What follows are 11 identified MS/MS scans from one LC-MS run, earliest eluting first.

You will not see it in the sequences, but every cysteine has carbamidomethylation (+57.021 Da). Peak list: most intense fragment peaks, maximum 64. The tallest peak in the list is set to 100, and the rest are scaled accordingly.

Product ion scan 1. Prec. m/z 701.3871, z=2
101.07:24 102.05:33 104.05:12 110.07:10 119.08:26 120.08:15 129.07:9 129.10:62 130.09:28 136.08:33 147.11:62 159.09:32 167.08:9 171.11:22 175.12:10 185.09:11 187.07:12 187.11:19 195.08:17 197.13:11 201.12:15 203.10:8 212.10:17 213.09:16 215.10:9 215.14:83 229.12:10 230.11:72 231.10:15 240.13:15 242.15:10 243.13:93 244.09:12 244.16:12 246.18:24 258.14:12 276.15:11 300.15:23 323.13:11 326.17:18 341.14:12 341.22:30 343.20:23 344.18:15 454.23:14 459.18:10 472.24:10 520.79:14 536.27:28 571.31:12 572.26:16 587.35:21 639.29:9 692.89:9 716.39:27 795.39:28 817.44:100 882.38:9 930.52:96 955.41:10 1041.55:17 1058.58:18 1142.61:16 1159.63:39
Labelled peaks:
101.07	immonium Q
102.05	immonium E
129.10	y1-H2O
130.09	y1-NH3
147.11	y1
203.10	internal ET-CO
212.10	internal TQ-H2O
213.09	internal ET-H2O
215.14	a2
230.11	internal TQ
231.10	internal ET
242.15	internal QL
243.13	b2
244.09	internal EN
246.18	y2
326.17	b3-H2O
343.20	internal TQL
344.18	b3
454.23	b4-H2O
459.18	internal TENN
472.24	b4
520.79	y9-H2O(2+)
571.31	y10-H2O(2+)
587.35	y5
716.39	y6
817.44	y7
930.52	y8
1041.55	y9-NH3
1058.58	y9
1159.63	y10
What it could be:
  LETQLTENNIVK 90%
Modifications: none; Elemental formula: C60H104N16O22; Stretches of unproven order: L1-E2, N8-I10

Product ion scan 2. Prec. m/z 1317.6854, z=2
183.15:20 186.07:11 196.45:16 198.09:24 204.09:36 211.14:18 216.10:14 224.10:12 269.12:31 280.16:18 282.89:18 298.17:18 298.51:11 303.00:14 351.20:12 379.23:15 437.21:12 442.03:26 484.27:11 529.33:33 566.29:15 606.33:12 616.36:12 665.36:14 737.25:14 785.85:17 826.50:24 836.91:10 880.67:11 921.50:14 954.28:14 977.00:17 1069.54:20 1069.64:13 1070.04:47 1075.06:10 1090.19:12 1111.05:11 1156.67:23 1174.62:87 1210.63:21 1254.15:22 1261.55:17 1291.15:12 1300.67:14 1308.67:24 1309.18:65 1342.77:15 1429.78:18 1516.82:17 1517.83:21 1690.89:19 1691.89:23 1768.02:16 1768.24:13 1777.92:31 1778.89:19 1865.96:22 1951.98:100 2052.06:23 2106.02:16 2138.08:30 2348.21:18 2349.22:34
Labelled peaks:
183.15	internal PL-CO
198.09	b3-H2O
211.14	internal PL
216.10	b3
269.12	b4-H2O
280.16	internal PLS-H2O
298.17	internal PLS
484.27	internal PLSVS
529.33	y5
566.29	b7-H2O
616.36	y6
665.36	b8-H2O
826.50	y8
1069.54	y22(2+)
1069.64	y10
1070.04	y22(2+)+i
1156.67	y11
1174.62	y24(2+)
1308.67	prec-H2O(2+)
1309.18	prec-NH3(2+)
1342.77	y13
1429.78	y14
1516.82	y15
1517.83	y15+i
1690.89	y17
1691.89	y17+i
1777.92	y18
1951.98	y20
2106.02	b23
2138.08	y22
2348.21	y24
2349.22	y24+i
What it could be:
  GASAPLSVSSSSSSSSVSSRPLSPTLAK 99%
Modifications: none; Elemental formula: C109H188N32O43; Stretches of unproven order: G1-S3, P5-L6, S7-V8, S16-V17, S19-R20, P21-L22, P24-K28

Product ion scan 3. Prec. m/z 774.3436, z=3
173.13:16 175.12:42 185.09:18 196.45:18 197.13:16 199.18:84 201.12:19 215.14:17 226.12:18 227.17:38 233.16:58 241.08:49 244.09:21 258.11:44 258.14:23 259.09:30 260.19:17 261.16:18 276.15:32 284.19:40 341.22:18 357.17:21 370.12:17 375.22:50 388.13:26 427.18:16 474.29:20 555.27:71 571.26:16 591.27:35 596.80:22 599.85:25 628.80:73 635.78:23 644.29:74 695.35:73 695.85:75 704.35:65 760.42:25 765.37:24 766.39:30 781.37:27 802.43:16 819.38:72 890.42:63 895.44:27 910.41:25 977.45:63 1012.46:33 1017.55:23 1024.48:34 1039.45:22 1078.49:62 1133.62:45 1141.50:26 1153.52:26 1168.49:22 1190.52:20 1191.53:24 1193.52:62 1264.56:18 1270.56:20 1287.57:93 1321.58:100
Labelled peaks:
258.14	y2-H2O
276.15	y2
375.22	y3
474.29	y4
555.27	b5
766.39	y6
781.37	b7
895.44	y7
910.41	b8
1024.48	y8
1039.45	b9
1153.52	y9
1168.49	b10
1264.56	y10-H2O
What it could be:
  KPDDVPEEEEEEEEYVVEK 99%
Modifications: none; Elemental formula: C99H149N21O43; Stretches of unproven order: K1-V5, P6-E7, E14-Y15, E18-K19
Probable co-eluting peptide: ILGADTSADLEETGR, 2+, precursor 774.38. Ions: y1 175.12, b2 227.17, b3 284.19, y5 591.27, y6 704.35, y7 819.38, y8 890.42, y9 977.45, y10 1078.49, y11 1193.52, y13 1321.58

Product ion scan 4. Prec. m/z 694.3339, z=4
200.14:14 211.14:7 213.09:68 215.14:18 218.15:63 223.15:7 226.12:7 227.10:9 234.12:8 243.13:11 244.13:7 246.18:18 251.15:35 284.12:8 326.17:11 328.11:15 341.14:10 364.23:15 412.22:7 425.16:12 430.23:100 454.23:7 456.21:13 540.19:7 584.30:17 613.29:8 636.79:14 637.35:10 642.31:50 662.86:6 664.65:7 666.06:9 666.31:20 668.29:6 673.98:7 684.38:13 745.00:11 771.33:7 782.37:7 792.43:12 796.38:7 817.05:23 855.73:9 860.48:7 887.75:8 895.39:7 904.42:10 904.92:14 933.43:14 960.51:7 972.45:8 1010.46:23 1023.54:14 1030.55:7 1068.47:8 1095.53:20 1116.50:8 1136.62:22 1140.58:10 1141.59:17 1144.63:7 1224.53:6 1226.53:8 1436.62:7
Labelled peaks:
200.14	y2-H2O
211.14	b2
218.15	y2
284.12	internal PDA
326.17	b3
328.11	internal DPD
341.14	internal PEN
412.22	y4-H2O
425.16	internal PDPD
430.23	y4
454.23	internal PENI
456.21	internal PDDK
540.19	internal PDPDD
584.30	internal PDDKK
642.31	y6
666.06	y23(4+)
666.31	internal PENIPD
673.98	b17(3+)
771.33	internal PEDWDK
782.37	b20(3+)
817.05	y21(3+)
887.75	y23(3+)
933.43	y16(2+)
1010.46	b17(2+)
1095.53	y10
What it could be:
  IPDPDDKKPEDWDKPENIPDPDAK 90%
Modifications: none; Elemental formula: C122H184N30O44; Stretches of unproven order: P4-K8, P9-K14, P15-N17, P19-D20, P21-D22, A23-K24

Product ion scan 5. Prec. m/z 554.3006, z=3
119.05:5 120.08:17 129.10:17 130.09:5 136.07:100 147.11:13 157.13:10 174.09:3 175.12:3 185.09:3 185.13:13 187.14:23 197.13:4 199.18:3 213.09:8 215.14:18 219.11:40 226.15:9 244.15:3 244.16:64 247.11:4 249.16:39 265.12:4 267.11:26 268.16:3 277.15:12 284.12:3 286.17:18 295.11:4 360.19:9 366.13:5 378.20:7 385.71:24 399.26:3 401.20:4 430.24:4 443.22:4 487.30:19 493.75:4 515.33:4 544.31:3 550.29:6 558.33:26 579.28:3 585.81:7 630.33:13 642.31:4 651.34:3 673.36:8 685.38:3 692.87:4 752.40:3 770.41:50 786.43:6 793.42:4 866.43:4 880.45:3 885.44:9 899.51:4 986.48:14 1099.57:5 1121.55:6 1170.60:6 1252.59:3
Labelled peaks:
129.10	y1-H2O
130.09	y1-NH3
136.07	immonium Y
147.11	y1
157.13	internal LA-CO
185.09	internal PS
185.13	internal LA
187.14	internal TL-CO
197.13	internal TL-H2O
213.09	internal DP
215.14	internal TL
244.15	y4(2+)
247.11	internal YT-H2O
249.16	a2
265.12	internal YT
268.16	internal TLA-H2O
277.15	b2
284.12	internal PDA
286.17	internal TLA
360.19	b3-H2O
378.20	b3
385.71	y7(2+)
399.26	internal TLAL
401.20	internal ALTD
443.22	y8(2+)
487.30	y4
493.75	y9(2+)
544.31	b5-H2O
550.29	y10(2+)
558.33	y5
585.81	y11(2+)
673.36	y6
692.87	y13(2+)
752.40	y7-H2O
770.41	y7
885.44	y8
986.48	y9
1099.57	y10
1170.60	y11
What it could be:
  LYTLALTDPDAPSRK 99%
Modifications: none; Elemental formula: C74H121N19O24; Stretches of unproven order: L1-Y2, P12-R14

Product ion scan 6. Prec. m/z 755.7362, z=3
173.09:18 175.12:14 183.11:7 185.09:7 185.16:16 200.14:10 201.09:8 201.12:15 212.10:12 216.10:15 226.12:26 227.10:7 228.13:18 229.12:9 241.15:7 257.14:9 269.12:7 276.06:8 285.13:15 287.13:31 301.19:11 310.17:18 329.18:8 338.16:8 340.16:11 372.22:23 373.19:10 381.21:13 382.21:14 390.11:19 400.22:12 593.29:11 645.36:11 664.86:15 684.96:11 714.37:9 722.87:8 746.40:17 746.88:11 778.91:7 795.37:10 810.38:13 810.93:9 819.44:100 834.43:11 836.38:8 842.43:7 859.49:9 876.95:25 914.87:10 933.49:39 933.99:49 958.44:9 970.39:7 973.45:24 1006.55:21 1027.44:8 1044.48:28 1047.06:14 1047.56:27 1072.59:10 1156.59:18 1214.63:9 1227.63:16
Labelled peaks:
173.09	b2
212.10	b3-H2O
216.10	internal TGG
228.13	internal GGI
269.12	b4-H2O
287.13	b4
310.17	y2
329.18	internal TGGI
372.22	a5
381.21	y3
382.21	b5-H2O
400.22	b5
714.37	y12(2+)
810.93	y14-NH3(2+)
819.44	y14(2+)
834.43	y7
876.95	y15(2+)
933.49	y8
933.99	b18-H2O(2+)
1047.06	y19(2+)
1047.56	y19(2+)+i
What it could be:
  ATGGIIDPINSHRVPNEIAYK 99%
Modifications: none; Elemental formula: C100H161N29O31; Stretches of unproven order: A1-T2, P8-I9, N10-R13, P15-I18, Y20-K21

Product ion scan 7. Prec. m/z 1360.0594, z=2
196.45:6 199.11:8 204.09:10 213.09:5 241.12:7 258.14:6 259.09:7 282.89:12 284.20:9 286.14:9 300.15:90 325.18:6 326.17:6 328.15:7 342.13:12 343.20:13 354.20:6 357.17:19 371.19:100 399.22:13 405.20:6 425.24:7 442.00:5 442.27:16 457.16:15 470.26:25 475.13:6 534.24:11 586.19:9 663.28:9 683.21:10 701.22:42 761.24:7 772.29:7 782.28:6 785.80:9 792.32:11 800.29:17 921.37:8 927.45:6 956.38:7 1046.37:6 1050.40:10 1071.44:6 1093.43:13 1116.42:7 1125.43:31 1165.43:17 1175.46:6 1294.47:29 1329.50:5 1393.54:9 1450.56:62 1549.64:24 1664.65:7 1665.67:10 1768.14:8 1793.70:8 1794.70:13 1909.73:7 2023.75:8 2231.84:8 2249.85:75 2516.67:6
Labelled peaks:
258.14	y2-H2O
259.09	internal EE
284.20	internal LAV
286.14	internal GVE
300.15	b3
326.17	internal VPE
342.13	internal PED
343.20	a4
371.19	b4
399.22	internal DLAV
405.20	y3
442.27	a5
457.16	internal PEDD
470.26	b5
475.13	internal DDED
534.24	y4
586.19	internal PEDDE
663.28	y5
701.22	internal PEDDED
792.32	y6
921.37	y7
1050.40	y8
1116.42	y19-H2O(2+)
1125.43	y19(2+)
1165.43	y9
1294.47	y10
1393.54	y11
1450.56	y12
1549.64	y13
1664.65	y14
1665.67	y14+i
1793.70	y15
1794.70	y15+i
2023.75	y17
2231.84	y19-H2O
2249.85	y19
What it could be:
  ADLAVPEDDEDVGVEDEEEEEEEK 99%
Modifications: none; Elemental formula: C110H167N25O55; Stretches of unproven order: A1-L3, P6-E7, E22-K24

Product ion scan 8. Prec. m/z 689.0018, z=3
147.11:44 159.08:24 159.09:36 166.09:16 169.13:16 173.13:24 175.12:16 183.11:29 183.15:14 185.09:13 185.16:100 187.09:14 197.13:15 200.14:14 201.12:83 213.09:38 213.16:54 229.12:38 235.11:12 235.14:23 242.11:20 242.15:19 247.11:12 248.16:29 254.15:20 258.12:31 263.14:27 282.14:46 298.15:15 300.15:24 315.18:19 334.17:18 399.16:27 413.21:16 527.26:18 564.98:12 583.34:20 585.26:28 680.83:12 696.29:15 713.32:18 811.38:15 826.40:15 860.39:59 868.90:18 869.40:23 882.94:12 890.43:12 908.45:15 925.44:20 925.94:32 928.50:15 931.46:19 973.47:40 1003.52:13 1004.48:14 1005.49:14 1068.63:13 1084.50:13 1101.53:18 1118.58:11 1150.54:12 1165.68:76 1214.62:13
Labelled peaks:
147.11	y1
159.08	b2
242.11	b3-H2O
413.21	y3
585.26	y5
696.29	y6-NH3
713.32	y6
860.39	y7
973.47	y8
1004.48	y18(2+)
1084.50	y9-NH3
1101.53	y9
1214.62	y10
What it could be:
  GTTGTQASFLQLFQGDHEK 99%
Modifications: none; Elemental formula: C90H137N25O31; Stretches of unproven order: T3-F9, G15-D16, H17-E18

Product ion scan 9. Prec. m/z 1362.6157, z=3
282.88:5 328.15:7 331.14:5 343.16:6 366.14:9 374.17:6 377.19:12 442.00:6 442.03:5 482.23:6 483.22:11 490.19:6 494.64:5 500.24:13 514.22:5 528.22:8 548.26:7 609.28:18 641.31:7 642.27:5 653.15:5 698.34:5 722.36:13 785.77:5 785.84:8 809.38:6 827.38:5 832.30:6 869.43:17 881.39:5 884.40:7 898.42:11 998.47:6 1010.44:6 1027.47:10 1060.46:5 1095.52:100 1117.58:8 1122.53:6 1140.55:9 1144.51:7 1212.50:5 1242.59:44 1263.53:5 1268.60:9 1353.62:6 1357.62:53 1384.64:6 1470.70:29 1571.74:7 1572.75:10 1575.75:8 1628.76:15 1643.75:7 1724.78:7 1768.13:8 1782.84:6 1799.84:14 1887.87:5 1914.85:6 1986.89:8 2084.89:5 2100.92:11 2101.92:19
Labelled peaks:
328.15	internal PTE
343.16	internal NEV
374.17	internal FPE
377.19	y3
482.23	b5-H2O
483.22	b5-NH3
490.19	internal DM[Oxidation]IN
500.24	b5
528.22	internal PTEAE
548.26	y9(2+)
609.28	y5
641.31	internal PTEAEL
698.34	b7
722.36	y6
809.38	b8-H2O
827.38	b8
869.43	y7
881.39	b9-NH3
898.42	b9
998.47	y8
1010.44	b10-NH3
1027.47	b10
1095.52	y9
1122.53	b11-H2O
1140.55	b11
1242.59	y10
1268.60	b12
1357.62	y11
1470.70	y12
1571.74	y13
1572.75	y13+i
1628.76	y14
1643.75	b15
1724.78	y15-H2O
1799.84	y16
1914.85	y17
2100.92	b19
2101.92	b19+i
What it could be:
  SLGQNPTEAELQDM[Oxidation]INEVDADGNGTIDFPEFLTMMAR 99%
Modifications: oxidation on M14; Elemental formula: C172H269N45O64S3; Stretches of unproven order: S1-N5, P6-T7, D13-I15, N16-D19, G22-N23, T33-M34, M35-R37

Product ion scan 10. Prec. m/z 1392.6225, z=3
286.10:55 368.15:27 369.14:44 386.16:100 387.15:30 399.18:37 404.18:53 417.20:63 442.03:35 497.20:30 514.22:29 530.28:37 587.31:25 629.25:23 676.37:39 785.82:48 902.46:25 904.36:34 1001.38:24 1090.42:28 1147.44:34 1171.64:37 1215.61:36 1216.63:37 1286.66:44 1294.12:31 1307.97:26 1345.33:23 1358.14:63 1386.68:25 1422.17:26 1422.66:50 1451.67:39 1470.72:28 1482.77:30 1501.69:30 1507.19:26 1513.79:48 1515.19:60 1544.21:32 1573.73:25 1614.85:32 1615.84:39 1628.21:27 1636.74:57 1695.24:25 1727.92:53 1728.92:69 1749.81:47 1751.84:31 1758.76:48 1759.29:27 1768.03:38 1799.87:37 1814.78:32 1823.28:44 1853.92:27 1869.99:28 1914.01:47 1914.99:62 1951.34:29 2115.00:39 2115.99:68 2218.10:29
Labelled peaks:
286.10	b3-H2O
386.16	y3-H2O
387.15	y3-NH3
399.18	b4-H2O
404.18	y3
417.20	b4
514.22	y4-H2O
530.28	b5
902.46	b8
904.36	y8
1090.42	y10
1147.44	y11
1171.64	b10
1286.66	b11
1422.17	b24(2+)
1513.79	b13
1515.19	b26(2+)
1614.85	b14
1615.84	b14+i
1628.21	b29-NH3(2+)
1636.74	b29(2+)
1727.92	b15
1728.92	b15+i
1814.78	y32-H2O(2+)
1914.01	b16
What it could be:
  DSTLIMQLLRDNLTLWTSDHACEEGEGGEGGEEQQEQ 90%
Modifications: only the fixed ones; Elemental formula: C171H267N49O69S2; Stretches of unproven order: D1-L4, M6-L8, L9-R10, N12-L13, T17-E24, G25-E26, G28-E29, G30-Q34, Q35-Q37

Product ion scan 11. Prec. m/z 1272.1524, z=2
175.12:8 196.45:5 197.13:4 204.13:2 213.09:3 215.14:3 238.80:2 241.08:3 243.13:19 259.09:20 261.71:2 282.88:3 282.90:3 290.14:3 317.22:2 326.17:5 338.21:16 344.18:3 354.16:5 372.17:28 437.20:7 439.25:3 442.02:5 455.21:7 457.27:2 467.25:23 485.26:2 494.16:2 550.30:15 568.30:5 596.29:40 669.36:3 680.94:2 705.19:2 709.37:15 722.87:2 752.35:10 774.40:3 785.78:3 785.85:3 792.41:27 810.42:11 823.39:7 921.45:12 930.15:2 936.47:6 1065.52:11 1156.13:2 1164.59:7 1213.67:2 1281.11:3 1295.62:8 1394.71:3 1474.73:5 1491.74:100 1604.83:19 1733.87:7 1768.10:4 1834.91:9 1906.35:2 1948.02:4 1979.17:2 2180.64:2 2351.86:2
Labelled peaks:
175.12	y1
197.13	a2
215.14	internal LT
241.08	internal EE-H2O
243.13	internal LE
259.09	internal EE
290.14	y2
326.17	internal ELT-H2O
338.21	b3
344.18	internal ELT
354.16	internal LEE-H2O
372.17	internal LEE
439.25	a4
457.27	internal LTEL
467.25	b4
485.26	internal ILEE
550.30	y4
568.30	a5
596.29	b5
669.36	internal PVMVEL
709.37	b6
752.35	y6
792.41	b7-H2O
810.42	b7
823.39	y7
921.45	b8-H2O
936.47	y8
1065.52	y9
1164.59	y10
1295.62	y11
1474.73	y13-NH3
1491.74	y13
1604.83	y14
1733.87	y15
1834.91	y16
1948.02	y17
What it could be:
  [Gln->pyro-Glu]-QILEELTELPVMVELASDFLDR 99%
Modifications: cyclisation to pyroglutamate on the N-terminus; Elemental formula: C114H183N25O38S; Stretches of unproven order: Q1-L3, P10-V11, S17-D18, F19-L20

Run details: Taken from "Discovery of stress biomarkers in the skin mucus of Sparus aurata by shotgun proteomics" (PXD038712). Taxon: Sparus aurata. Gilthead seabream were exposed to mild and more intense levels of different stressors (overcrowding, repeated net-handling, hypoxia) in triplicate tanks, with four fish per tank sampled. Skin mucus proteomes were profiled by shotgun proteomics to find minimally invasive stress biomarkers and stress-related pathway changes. The sample: material: skin mucus; treatment: hypoxia. Enzyme: trypsin. Measurements were performed with Q Exactive as the instrument.